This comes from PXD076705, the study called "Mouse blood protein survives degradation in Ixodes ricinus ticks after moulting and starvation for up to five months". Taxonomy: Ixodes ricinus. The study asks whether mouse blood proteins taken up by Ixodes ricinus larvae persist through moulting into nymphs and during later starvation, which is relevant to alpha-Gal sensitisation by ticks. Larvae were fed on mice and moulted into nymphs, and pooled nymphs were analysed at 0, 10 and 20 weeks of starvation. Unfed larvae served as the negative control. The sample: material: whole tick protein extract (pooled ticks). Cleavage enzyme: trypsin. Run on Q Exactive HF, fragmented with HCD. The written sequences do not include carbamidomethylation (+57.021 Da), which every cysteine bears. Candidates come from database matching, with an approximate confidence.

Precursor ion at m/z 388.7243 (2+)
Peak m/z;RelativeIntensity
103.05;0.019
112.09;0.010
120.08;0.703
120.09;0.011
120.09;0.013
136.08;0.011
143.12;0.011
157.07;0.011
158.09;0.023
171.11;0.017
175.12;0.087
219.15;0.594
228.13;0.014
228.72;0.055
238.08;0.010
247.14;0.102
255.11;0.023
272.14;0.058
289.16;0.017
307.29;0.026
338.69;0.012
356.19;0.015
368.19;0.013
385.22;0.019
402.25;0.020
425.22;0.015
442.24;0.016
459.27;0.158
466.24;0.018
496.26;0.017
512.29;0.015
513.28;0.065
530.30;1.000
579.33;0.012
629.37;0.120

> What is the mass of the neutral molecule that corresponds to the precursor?
Computed: 775.434 Da. Method: (m/z − 1.00728) × 2.

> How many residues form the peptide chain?
7 residues in total.

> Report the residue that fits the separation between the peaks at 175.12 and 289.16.
A gap of 114.04 fits asparagine (N), residue mass 114.04.

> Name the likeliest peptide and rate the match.
FVAGLNR 0.99

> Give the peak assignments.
[(112.09, "imm. R-17"), (120.08, "imm. F"), (143.12, "internal VA-28"), (158.09, "y1-17"), (171.11, "internal VA"), (175.12, "y1"), (219.15, "a2"), (228.13, "internal LN"), (247.14, "b2"), (272.14, "y2-17"), (289.16, "y2"), (356.19, "internal AGLN"), (385.22, "y3-17"), (402.25, "y3"), (442.24, "y4-17"), (459.27, "y4"), (513.28, "y5-17"), (530.30, "y5"), (629.37, "y6")]

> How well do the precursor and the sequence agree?
Calculated m/z 388.7243 implies an error of 0.0 ppm.

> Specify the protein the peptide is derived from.
Putative vitellogenin (A0A6B0VFW3), residues 319 to 325; the same sequence is also encoded elsewhere (other genes: 3).

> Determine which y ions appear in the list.
y1, y2, y3, y4, y5 and y6.

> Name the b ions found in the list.
b2.